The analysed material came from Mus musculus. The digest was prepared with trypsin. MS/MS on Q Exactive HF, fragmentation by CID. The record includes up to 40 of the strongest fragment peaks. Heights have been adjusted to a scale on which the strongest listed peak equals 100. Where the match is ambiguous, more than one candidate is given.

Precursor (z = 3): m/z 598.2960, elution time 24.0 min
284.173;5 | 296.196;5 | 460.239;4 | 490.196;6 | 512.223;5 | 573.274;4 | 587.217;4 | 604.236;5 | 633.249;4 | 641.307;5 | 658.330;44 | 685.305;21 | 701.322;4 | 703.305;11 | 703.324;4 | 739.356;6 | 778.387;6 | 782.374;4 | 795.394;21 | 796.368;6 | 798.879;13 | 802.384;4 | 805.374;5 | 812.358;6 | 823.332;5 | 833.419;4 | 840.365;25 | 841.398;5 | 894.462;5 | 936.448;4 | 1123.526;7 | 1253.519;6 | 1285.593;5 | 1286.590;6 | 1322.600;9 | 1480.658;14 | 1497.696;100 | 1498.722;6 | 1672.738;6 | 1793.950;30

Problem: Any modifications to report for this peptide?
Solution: Negative.

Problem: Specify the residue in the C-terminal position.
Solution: The residue is lysine (K).

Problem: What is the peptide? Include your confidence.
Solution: PVVPNYDNVHPNYHK (very high)

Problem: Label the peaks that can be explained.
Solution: 284.17 [y2], 658.33 [y5], 795.39 [y6], 894.46 [y7], 1123.53 [y9], 1286.59 [y10], 1497.70 [y12], 798.88 [y13^2], 296.20 [b3], 641.31 [y5-NH3], 1480.66 [y12-NH3], 490.20 [internal PNYD], 512.22 [internal HPNY], 604.24 [internal PNYDN], 703.31 [internal PNYDNV]

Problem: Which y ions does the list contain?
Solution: y2, y5, y6, y7, y9, y10, y12 and y13.

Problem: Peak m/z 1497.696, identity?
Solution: The peak at m/z 1497.696 belongs to y12, i.e. the last 12 residues (PNYDNVHPNYHK), charge 1+.